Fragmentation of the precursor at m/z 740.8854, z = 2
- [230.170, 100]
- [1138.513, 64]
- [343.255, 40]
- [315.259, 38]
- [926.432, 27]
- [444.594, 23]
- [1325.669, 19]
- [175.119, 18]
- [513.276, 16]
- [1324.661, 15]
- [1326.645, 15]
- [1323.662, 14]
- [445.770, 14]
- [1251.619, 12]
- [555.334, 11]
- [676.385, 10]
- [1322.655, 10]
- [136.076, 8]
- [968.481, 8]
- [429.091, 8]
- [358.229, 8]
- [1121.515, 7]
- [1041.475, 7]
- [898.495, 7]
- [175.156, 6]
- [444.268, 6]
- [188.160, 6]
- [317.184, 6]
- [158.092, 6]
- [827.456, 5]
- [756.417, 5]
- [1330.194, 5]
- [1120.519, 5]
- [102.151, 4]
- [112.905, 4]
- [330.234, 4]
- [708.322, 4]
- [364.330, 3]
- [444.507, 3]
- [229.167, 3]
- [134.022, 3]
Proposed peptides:
  (tmt)-LPDSNAAYASSR | firm, 99%
Backbone bonds with an ion: 6 of 11 | Protein: Family with sequence similarity 135, member A (Fam135a, A0A8I5ZQV8) | Location: 781-792 | Taxon: Rattus norvegicus | Residues the ladder does not order: P2-D3, S4-N5, Y8-S11
Ions assigned: 175.119 -> y1, 926.432 -> y9, 1138.513 -> y11, 343.255 -> b1, 555.334 -> b3, 756.417 -> b5, 827.456 -> b6, 898.495 -> b7, 158.092 -> y1-NH3, 315.259 -> a1, 136.076 -> Y immonium, 230.170 -> cleaved tag

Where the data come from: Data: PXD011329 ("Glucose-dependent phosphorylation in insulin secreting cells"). Sample species: Rattus norvegicus. Sample conditions: strain: INS-1E; material: cell lysate; medium: Krebs-Ringer bicarbonate HEPES buffer; multiplexed conditions: high glucose 16.7 mM and low glucose 2.5 mM at 5, 30 and 60 min. Peptides were produced with trypsin as the protease. The peptides were measured on LTQ Orbitrap Elite.